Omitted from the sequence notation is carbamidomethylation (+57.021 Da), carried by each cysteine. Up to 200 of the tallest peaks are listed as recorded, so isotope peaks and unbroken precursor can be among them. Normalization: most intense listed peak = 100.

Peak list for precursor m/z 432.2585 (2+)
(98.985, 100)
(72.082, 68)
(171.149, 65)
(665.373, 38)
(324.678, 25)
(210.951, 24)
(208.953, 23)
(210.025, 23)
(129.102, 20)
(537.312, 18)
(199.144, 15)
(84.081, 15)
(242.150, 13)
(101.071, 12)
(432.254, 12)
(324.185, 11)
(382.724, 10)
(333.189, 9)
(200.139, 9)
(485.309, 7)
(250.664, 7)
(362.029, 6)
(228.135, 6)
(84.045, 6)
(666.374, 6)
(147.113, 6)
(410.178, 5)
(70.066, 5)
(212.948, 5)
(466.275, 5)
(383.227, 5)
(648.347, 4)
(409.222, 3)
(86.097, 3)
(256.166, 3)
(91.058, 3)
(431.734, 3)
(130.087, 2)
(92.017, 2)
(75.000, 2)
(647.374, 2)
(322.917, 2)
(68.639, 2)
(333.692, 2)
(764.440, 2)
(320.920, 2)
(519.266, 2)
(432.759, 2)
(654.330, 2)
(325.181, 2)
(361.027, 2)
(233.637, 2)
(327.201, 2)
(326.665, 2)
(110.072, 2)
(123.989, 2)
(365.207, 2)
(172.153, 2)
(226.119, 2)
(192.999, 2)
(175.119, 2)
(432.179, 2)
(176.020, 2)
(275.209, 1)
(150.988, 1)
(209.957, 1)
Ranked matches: {"VVQAYRK": "99%"}
Error: -0.0 ppm | Explained intensity: 55% | Bond coverage: 5 of 6 | Taxon: Drosophila melanogaster | Neutral mass: 862.502 Da
Peak labels: y1 147.11; y3 466.28; y4 537.31; y5 665.37; y5²⁺ 333.19; y6 764.44; y6²⁺ 382.72; b2 199.14; b3 327.20; y1-H2O 129.10; y1-NH3 130.09; y5-NH3 648.35; y5-NH3²⁺ 324.68; a2 171.15; int. VQ-CO 200.14; int. VQ 228.14; int. QAYR 519.27; V immonium 72.08; Q-NH3 immonium 84.05; K-NH3 immonium 84.08; Q immonium 101.07; a2 13C 172.15; y5-NH3²⁺ 13C 325.18; y5²⁺ 13C 333.69; y6²⁺ 13C 383.23; y5 13C 666.37

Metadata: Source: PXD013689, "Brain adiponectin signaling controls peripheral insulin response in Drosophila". The sample material stems from Drosophila melanogaster. Experimental condition: material: whole larvae lysate; extract: anti-Myc immunoprecipitation. The peptides come from proteins digested with trypsin. Instrument | Q Exactive.